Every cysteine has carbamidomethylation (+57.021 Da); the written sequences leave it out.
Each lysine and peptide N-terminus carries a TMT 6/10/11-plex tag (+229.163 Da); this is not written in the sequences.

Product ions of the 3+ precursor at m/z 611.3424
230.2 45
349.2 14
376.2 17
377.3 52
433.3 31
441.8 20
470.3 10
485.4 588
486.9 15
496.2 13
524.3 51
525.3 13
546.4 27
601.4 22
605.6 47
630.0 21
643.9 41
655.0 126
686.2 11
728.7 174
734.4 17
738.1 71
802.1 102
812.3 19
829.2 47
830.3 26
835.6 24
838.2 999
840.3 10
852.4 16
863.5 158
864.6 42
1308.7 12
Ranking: unidentified
Precursor neutral mass: 1831.005 Da

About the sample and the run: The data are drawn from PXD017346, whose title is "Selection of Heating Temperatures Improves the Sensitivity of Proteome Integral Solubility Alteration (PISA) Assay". The analysed material came from Homo sapiens. Proteolysis was carried out with trypsin. Recorded with CID fragmentation (instrument: Orbitrap Fusion). Fragment tolerance: 0.5 m/z.